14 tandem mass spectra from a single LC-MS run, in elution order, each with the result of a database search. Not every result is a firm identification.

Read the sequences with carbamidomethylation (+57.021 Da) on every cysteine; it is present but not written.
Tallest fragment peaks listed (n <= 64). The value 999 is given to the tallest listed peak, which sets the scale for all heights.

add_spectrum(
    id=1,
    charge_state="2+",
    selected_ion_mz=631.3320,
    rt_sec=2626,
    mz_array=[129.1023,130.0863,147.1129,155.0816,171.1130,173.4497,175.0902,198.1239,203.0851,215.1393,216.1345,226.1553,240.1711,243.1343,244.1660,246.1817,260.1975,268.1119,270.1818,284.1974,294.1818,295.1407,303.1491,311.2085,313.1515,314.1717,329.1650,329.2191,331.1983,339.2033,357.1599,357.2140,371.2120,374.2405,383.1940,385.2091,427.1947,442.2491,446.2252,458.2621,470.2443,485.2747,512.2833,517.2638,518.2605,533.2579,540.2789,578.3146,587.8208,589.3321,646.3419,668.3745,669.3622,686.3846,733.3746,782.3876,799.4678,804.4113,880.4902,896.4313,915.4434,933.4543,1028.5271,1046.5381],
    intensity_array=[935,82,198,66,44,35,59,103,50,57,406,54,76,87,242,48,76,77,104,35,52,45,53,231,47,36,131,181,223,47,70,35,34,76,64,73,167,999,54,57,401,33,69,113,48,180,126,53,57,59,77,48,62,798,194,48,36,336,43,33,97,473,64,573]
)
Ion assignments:
147.1129  y1 +K
244.1660  y2 +P
331.1983  y3 +S
446.2252  y4 +D
533.2579  y5 +S
646.3419  y6 +I
733.3746  y7 +S
804.4113  y8 +A
933.4543  y9 +E
1046.5381  y10 +L
587.8208  y11^2+ +K
216.1345  b2 +SK
329.2191  b3 +L
458.2621  b4 +E
129.1023  y1-18
130.0863  y1-17
226.1553  y2-18
314.1717  y3-17
915.4434  y9-18
1028.5271  y10-18
198.1239  b2-18
311.2085  b3-18
215.1393  internal-LE-28
243.1343  internal-LE
Suggested sequence: SKLEASISDSPK 90%
Mods: none

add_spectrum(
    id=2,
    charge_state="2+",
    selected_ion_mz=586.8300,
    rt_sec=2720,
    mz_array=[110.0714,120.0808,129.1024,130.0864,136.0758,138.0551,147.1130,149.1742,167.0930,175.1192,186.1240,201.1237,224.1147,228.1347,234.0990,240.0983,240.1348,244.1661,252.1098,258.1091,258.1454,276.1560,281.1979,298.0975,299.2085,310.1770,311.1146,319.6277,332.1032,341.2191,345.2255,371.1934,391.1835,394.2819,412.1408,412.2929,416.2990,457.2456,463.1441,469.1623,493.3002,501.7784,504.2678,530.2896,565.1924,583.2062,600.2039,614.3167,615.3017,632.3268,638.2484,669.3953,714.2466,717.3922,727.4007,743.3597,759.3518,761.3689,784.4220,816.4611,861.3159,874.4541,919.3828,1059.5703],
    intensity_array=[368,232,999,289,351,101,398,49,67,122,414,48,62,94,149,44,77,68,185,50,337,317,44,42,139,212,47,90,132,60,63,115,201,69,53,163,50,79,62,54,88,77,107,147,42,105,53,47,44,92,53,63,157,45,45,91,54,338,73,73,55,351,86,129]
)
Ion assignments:
147.1130  y1 +K
276.1560  y2 +E
391.1835  y3 +D
504.2678  y4 +I
632.3268  y5 +Q
761.3689  y6 +E
874.4541  y7 +I
501.7784  y8^2+ +K
1059.5703  y9 +G
530.2896  y9^2+
299.2085  b3 +IGK
412.2929  b4 +I
669.3953  b6 +EQ
129.1024  y1-18
130.0864  y1-17
258.1454  y2-18
614.3167  y5-18
615.3017  y5-17
743.3597  y6-18
281.1979  b3-18
394.2819  b4-18
371.1934  internal-IEQ
Suggested sequence: IGKIEQIDEK 99%
Mods: none
Likely co-fragmented peptide: GGHCGNMFYK, 2+, precursor 585.75. Ions: b3 252.1098, y2 310.1770, b4 412.1408, y3 457.2456, b5 469.1623, b6 583.2062, b7 714.2466, y6 759.3518, b8 861.3159, y7 919.3828

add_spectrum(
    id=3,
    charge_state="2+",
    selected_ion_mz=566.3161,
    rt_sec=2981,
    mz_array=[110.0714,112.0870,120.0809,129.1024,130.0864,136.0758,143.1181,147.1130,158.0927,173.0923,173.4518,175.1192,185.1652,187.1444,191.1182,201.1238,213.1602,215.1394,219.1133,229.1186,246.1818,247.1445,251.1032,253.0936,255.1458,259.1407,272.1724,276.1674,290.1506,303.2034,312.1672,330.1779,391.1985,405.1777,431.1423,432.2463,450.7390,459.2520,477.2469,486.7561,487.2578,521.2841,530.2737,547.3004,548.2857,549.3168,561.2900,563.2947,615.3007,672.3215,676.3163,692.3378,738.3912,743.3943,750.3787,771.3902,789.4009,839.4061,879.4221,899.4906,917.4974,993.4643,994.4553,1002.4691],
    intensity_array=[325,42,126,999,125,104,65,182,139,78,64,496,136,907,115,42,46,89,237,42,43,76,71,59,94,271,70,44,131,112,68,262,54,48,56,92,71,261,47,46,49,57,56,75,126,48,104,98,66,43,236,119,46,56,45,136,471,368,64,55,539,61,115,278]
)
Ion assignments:
147.1130  y1 +K
246.1818  y2 +V
303.2034  y3 +G
432.2463  y4 +E
561.2900  y5 +E
676.3163  y6 +D
789.4009  y7 +L
917.4974  y8 +K
459.2520  y8^2+
215.1394  b2 +TI
129.1024  y1-18
130.0864  y1-17
771.3902  y7-18
899.4906  y8-18
450.7390  y8-17^2+
187.1444  a2
431.1423  internal-DEEG
Suggested sequence: TIKLDEEGVK 99%
Mods: none

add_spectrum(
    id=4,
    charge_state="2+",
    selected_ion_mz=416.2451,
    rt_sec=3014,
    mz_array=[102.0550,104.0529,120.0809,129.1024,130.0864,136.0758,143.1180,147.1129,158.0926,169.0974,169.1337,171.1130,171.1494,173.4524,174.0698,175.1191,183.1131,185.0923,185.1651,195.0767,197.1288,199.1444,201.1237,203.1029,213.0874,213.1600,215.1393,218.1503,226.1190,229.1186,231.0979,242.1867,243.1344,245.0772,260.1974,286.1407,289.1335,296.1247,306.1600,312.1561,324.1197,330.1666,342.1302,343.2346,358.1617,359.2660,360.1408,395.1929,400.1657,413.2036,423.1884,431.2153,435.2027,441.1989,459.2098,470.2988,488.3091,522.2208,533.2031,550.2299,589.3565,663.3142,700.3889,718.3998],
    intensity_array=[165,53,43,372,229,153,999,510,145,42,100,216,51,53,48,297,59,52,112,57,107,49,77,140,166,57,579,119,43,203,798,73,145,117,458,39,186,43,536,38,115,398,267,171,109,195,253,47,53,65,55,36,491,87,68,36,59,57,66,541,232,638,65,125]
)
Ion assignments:
147.1129  y1 +K
260.1974  y2 +L
359.2660  y3 +V
488.3091  y4 +E
589.3565  y5 +T
718.3998  y6 +E
243.1344  b2 +LE
129.1024  y1-18
130.0864  y1-17
242.1867  y2-18
470.2988  y4-18
700.3889  y6-18
215.1393  a2
312.1561  internal-TEV-18
330.1666  internal-TEV
342.1302  internal-ETE-18
360.1408  internal-ETE
459.2098  internal-ETEV
102.0550  imm E
Suggested sequence: LETEVLK 99%
Mods: none

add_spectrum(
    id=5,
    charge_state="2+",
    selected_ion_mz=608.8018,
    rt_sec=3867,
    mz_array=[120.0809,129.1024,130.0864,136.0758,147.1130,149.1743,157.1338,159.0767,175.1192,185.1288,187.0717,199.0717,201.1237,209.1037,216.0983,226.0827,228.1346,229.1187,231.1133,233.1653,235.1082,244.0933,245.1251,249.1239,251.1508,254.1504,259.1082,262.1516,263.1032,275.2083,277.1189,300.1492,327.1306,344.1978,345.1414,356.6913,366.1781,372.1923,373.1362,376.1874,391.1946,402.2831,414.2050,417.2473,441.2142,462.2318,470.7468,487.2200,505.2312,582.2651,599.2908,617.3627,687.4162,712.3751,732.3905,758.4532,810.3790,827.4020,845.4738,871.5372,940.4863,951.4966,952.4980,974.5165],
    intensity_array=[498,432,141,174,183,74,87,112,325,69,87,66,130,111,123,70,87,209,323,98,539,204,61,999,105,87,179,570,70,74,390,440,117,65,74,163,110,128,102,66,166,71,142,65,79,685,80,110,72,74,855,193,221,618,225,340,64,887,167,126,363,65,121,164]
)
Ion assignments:
175.1192  y1 +R
262.1516  y2 +S
391.1946  y3 +E
462.2318  y4 +A
599.2908  y5 +H
300.1492  y5^2+
712.3751  y6 +L
356.6913  y6^2+
827.4020  y7 +D
414.2050  y7^2+
940.4863  y8 +I
470.7468  y8^2+
277.1189  b2 +EF
505.2312  b4 +ID
245.1251  y2-17
582.2651  y5-17
810.3790  y7-17
259.1082  b2-18
372.1923  b3-18
487.2200  b4-18
249.1239  a2
201.1237  internal-ID-28
209.1037  internal-HA
229.1187  internal-ID
251.1508  internal-LH
366.1781  internal-DLH
376.1874  internal-FID
120.0809  imm F
Suggested sequence: EFIDLHAESR 99%
Mods: none

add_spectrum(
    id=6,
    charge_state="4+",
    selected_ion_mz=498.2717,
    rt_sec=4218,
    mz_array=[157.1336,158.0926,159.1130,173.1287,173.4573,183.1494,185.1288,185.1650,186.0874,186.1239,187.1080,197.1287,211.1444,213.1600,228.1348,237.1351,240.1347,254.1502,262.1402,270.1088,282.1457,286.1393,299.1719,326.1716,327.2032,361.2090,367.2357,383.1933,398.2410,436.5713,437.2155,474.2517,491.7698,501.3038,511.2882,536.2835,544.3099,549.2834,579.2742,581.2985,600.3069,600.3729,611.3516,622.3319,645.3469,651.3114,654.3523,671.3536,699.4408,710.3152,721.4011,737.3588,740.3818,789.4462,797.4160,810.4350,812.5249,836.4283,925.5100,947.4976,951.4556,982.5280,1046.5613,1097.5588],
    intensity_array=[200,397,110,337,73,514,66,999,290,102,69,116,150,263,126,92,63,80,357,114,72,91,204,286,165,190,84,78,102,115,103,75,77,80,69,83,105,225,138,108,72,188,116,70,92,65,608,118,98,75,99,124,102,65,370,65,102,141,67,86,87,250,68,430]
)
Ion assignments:
262.1402  y2 +DK
361.2090  y3 +V
611.3516  y5 +IH
797.4160  y7 +GE
925.5100  y8 +K
982.5280  y9 +G
491.7698  y9^2+
1097.5588  y10 +D
549.2834  y10^2+
654.3523  y12^2+ +PI
436.5713  y12^3+
213.1600  b2 +VI
327.2032  b3 +N
398.2410  b4 +A
645.3469  y12-18^2+
185.1650  a2
157.1336  internal-AL-28
158.0926  internal-NA-28
183.1494  internal-PI-28
185.1288  internal-AL
186.0874  internal-NA
186.1239  internal-GK
211.1444  internal-PI
228.1348  internal-IN
237.1351  internal-HV
270.1088  internal-GDP
286.1393  internal-LGD
299.1719  internal-INA
326.1716  internal-DPI
383.1933  internal-LGDP
437.2155  internal-GEIH
511.2882  internal-PIDGK
Suggested sequence: VINALGDPIDGKGEIHVDK 99%
Mods: none

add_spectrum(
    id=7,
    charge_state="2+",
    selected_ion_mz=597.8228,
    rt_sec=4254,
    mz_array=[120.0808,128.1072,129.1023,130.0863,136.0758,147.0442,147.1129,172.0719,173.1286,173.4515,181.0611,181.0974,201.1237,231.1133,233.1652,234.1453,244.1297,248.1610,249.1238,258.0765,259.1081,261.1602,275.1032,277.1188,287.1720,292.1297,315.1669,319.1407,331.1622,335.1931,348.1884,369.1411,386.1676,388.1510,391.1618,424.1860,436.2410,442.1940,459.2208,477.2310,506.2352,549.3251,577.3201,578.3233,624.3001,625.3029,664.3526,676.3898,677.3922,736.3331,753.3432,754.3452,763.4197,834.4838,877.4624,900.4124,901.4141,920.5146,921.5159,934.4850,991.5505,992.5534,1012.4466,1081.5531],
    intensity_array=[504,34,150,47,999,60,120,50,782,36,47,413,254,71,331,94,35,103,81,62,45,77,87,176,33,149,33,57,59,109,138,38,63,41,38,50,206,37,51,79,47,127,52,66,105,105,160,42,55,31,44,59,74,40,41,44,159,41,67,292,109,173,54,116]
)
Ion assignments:
147.1129  y1 +K
248.1610  y2 +T
335.1931  y3 +S
436.2410  y4 +T
549.3251  y5 +I
664.3526  y6 +D
763.4197  y7 +V
877.4624  y8 +N
934.4850  y9 +G
1081.5531  y10 +F
261.1602  b2 +IF
129.1023  y1-18
130.0863  y1-17
233.1652  a2
319.1407  internal-FGN
386.1676  internal-GNVD
120.0808  imm F
Suggested sequence: IFGNVDITSTK 99%
Mods: none
Likely co-fragmented peptide: YQFEFENSK, 2+, precursor 596.27. Ions: y2 234.1453, b2 292.1297, y3 348.1884, y4 477.2310, y5 624.3001, y6 753.3432, y7 900.4124

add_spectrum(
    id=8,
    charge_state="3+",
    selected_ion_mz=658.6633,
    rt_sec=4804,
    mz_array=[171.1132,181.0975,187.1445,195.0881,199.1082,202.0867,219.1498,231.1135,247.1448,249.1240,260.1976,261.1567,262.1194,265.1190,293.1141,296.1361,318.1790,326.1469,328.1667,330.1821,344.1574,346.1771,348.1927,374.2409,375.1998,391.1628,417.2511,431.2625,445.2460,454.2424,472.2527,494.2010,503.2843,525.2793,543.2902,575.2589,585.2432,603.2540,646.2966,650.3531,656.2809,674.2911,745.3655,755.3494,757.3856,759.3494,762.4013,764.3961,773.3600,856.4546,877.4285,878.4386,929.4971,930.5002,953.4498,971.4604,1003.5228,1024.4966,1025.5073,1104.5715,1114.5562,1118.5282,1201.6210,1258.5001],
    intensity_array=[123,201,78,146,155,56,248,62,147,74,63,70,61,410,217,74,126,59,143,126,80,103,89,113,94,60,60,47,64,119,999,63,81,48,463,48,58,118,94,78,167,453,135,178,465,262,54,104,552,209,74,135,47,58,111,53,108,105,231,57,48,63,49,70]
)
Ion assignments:
261.1567  y3 +GGK
318.1790  y4 +G
375.1998  y5 +G
472.2527  y6 +P
543.2902  y7 +A
757.3856  y9 +VD
856.4546  y10 +V
1003.5228  y11 +F
1104.5715  y12 +T
1201.6210  y13 +P
195.0881  b2 +GH
296.1361  b3 +T
603.2540  b6 +SGY
674.2911  b7 +A
773.3600  b8 +V
971.4604  b10 +PT
1118.5282  b11 +F
585.2432  b6-18
656.2809  b7-18
755.3494  b8-18
953.4498  b10-18
575.2589  a6
646.2966  a7
745.3655  a8
171.1132  internal-AV
181.0975  internal-PT-18
199.1082  internal-PT
219.1498  internal-FV-28
231.1135  internal-TF-18
247.1448  internal-FV
249.1240  internal-TF
326.1469  internal-HTS
328.1667  internal-PTF-18
330.1821  internal-TFV-18
346.1771  internal-PTF
348.1927  internal-TFV
445.2460  internal-VPTF
Suggested sequence: GHTSGYAVPTFVVDAPGGGGK 99%
Mods: none
Likely co-fragmented peptide: YEFNNFENIK, 2+, precursor 659.31. Ions: y2 260.1976, b2 293.1141, y3 374.2409, y4 503.2843, y5 650.3531, y6 764.3961, y7 878.4386, y8 1025.5073

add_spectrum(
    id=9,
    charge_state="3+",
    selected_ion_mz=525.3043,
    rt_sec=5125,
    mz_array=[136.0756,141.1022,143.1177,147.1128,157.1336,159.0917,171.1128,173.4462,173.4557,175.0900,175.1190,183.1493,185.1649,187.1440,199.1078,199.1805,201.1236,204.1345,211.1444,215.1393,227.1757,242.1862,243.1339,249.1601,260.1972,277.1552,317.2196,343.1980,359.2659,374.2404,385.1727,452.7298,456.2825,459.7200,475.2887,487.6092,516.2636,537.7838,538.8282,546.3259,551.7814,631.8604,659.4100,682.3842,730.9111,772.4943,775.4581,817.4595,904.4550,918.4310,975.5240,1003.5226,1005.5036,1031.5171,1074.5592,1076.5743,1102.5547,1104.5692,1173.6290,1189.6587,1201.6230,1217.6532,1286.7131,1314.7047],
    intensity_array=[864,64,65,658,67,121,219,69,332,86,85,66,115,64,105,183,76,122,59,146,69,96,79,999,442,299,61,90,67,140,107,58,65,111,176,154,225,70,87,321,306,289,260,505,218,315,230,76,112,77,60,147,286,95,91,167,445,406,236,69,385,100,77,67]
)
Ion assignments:
147.1128  y1 +K
260.1972  y2 +I
359.2659  y3 +V
538.8282  y9^2+
631.8604  y11^2+ +GE
682.3842  y12^2+ +T
730.9111  y13^2+ +P
487.6092  y13^3+
211.1444  b2 +IP
1031.5171  b9
516.2636  b9^2+
1314.7047  b12 +LAV
242.1862  y2-18
183.1493  a2
1003.5226  a9
1286.7131  a12
385.1727  internal-PTGE
Suggested sequence: IPTGEFRTELAVIK 98%
Mods: none

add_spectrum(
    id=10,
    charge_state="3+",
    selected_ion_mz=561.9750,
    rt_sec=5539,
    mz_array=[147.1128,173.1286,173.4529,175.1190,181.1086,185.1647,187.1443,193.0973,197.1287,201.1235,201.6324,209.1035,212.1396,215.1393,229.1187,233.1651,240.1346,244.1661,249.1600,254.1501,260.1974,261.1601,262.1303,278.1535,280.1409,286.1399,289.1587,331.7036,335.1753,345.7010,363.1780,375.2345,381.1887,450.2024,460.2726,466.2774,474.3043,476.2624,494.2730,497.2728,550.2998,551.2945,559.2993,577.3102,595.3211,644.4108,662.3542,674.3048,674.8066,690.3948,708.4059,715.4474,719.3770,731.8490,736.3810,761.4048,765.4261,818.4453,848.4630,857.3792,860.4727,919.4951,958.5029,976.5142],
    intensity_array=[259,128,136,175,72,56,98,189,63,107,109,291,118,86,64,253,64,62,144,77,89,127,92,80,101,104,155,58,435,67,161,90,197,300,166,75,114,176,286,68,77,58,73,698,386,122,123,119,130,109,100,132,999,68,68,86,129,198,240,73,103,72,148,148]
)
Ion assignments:
147.1128  y1 +K
278.1535  y2 +M
335.1753  y3 +G
450.2024  y4 +D
662.3542  y6 +VL
719.3770  y7 +G
818.4453  y8 +V
919.4951  y9 +T
976.5142  y10 +G
209.1035  b2 +HA
280.1409  b3 +A
381.1887  b4 +T
494.2730  b5 +L
595.3211  b6 +T
708.4059  b7 +L
765.4261  b8 +G
958.5029  y10-18
262.1303  b3-18
363.1780  b4-18
476.2624  b5-18
577.3102  b6-18
289.1587  b6-18^2+
690.3948  b7-18
345.7010  b7-18^2+
848.4630  b9-18
181.1086  a2
466.2774  a5
173.1286  internal-TV-28
187.1443  internal-TL-28
197.1287  internal-TL-18
201.1235  internal-TV
215.1393  internal-TL
229.1187  internal-LD
286.1399  internal-LDG
Suggested sequence: HAATLTLGTVGVLDGMK 50%; HAATLTLGTVGVIDGMK 50%

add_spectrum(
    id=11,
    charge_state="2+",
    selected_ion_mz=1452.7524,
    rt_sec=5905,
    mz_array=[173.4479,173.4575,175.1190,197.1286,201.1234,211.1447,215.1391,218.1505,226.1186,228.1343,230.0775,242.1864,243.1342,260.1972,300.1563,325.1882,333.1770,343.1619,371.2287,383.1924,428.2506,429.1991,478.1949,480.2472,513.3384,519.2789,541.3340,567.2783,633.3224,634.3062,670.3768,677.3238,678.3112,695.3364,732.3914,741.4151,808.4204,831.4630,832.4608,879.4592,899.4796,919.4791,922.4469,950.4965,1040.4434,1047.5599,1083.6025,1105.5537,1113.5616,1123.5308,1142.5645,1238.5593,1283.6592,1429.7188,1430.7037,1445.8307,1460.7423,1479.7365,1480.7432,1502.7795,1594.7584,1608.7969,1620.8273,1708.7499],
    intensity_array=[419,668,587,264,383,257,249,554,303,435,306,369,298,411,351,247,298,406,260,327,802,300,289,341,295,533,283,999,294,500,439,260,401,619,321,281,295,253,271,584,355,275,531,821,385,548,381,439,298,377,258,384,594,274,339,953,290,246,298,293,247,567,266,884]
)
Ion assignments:
218.1505  y2 +AK
333.1770  y3 +D
480.2472  y4 +F
567.2783  y5 +S
695.3364  y6 +Q
808.4204  y7 +I
879.4592  y8 +A
1123.5308  y10 +ED
1238.5593  y11 +D
1479.7365  y13 +KI
1594.7584  y14 +D
242.1864  b2 +IK
428.2506  b4 +AD
541.3340  b5 +I
670.3768  b6 +E
741.4151  b7 +A
899.4796  b9 +GT
1083.6025  b11 +LA
201.1234  y2-17
677.3238  y6-18
678.3112  y6-17
513.3384  a5
300.1563  internal-ADI
343.1619  internal-LND
429.1991  internal-ADIE
478.1949  internal-QSFD
1480.7432  y13 M+1
Suggested sequence: IKADIEAGTLALNDKIDEDAIQSFDAK 99%
Mods: none

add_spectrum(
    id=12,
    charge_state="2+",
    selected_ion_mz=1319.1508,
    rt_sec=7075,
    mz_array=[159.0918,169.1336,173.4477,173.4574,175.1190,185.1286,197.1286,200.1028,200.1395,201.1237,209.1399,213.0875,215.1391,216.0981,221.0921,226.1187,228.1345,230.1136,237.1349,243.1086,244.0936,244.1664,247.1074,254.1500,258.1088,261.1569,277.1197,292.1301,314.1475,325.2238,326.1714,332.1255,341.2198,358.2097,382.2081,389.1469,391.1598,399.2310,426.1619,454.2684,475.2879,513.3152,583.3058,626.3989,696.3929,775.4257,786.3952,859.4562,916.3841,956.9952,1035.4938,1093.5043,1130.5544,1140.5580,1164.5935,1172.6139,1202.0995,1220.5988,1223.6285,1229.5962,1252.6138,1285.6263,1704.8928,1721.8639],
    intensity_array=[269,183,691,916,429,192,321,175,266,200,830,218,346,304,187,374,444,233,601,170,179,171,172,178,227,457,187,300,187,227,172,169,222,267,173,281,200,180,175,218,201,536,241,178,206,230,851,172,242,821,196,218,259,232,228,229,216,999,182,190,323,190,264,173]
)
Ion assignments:
261.1569  y2 +NK
475.2879  y4 +TI
237.1349  b2 +HV
1223.6285  b10
209.1399  a2
Suggested sequence: HVPVKEEIYQAAFQEMFDTINK 60%; none of these 40%

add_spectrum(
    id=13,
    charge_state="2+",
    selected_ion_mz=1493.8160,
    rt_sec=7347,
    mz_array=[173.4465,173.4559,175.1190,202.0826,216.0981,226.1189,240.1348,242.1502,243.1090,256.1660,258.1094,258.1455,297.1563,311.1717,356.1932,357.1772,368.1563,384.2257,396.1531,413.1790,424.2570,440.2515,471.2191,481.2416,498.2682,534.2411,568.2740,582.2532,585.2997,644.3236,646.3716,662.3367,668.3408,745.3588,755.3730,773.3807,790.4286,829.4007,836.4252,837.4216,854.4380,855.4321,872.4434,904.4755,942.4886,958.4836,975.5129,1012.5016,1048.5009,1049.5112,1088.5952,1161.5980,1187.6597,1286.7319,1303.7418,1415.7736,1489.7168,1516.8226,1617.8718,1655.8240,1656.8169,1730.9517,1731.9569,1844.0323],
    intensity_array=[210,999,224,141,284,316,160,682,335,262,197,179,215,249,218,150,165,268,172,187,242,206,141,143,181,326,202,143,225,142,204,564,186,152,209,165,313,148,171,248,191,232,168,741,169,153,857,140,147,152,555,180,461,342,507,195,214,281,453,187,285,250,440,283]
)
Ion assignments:
534.2411  y4
662.3367  y5 +K
790.4286  y6 +K
904.4755  y7 +N
975.5129  y8 +A
1088.5952  y9 +I
1187.6597  y10 +V
1286.7319  y11 +V
1415.7736  y12 +E
1516.8226  y13 +T
1617.8718  y14 +T
1730.9517  y15 +L
1844.0323  y16 +L
256.1660  b3 +AAI
384.2257  b4 +Q
498.2682  b5 +N
585.2997  b6 +S
773.3807  b8 +TS
872.4434  b9 +V
258.1455  y2-18
644.3236  y5-18
958.4836  y8-17
481.2416  b5-17
568.2740  b6-17
668.3408  b7-18
755.3730  b8-18
854.4380  b9-18
1012.5016  b11-18
202.0826  internal-NS
242.1502  internal-IQ
243.1090  internal-QN
356.1932  internal-IQN
1731.9569  y15 M+1
Suggested sequence: AAIQNSTSVASLLLTTEVVIANKKEEEK 99%
Mods: none

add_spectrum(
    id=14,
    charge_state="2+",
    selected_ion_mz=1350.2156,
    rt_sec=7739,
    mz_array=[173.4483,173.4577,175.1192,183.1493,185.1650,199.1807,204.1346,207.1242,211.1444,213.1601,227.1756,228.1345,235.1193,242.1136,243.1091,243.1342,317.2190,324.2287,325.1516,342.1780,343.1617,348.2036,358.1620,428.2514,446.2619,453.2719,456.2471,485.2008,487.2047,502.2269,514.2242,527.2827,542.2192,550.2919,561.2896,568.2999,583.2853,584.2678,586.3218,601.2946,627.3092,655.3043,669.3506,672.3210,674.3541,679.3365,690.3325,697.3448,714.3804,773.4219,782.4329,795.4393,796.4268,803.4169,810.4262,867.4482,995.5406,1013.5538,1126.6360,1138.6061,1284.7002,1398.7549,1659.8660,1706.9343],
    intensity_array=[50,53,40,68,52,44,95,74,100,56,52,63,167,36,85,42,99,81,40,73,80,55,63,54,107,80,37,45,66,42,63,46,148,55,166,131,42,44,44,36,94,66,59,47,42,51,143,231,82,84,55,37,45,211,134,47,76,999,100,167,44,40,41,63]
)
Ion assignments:
204.1346  y2 +GK
317.2190  y3 +L
446.2619  y4 +E
561.2896  y5 +D
690.3325  y6 +E
803.4169  y7 +L
1013.5538  y9 +PI
1126.6360  y10 +I
1284.7002  y12 +SA
1398.7549  y13 +N
1659.8660  y15 +NF
213.1601  b2 +VL
586.3218  b6
714.3804  b7 +Q
428.2514  y4-18
672.3210  y6-18
995.5406  y9-18
795.4393  b8-18
796.4268  b8-17
185.1650  a2
183.1493  internal-IP-28
199.1807  internal-IL-28
211.1444  internal-IP
227.1756  internal-IL
228.1345  internal-QV
243.1091  internal-NQ
243.1342  internal-LE
324.2287  internal-IPI
342.1780  internal-NQV
358.1620  internal-LED
453.2719  internal-PILE
487.2047  internal-LEDE
568.2999  internal-PILED
697.3448  internal-PILEDE
Suggested sequence: VLSTANQVNLNFNSAIPILEDELGK 85%; VLSTANQVNLNFNSAIPLLEDELGK 10%
Mods: none

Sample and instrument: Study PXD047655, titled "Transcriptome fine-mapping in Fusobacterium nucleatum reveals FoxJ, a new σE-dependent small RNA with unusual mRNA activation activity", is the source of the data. The sample comes from Fusobacterium nucleatum subsp. nucleatum ATCC 23726. Experimental condition: strain: ATCC 23726; material: cells; genome: NZ_CP028109.1. Enzyme: trypsin. Recorded with HCD fragmentation (instrument: Orbitrap Fusion).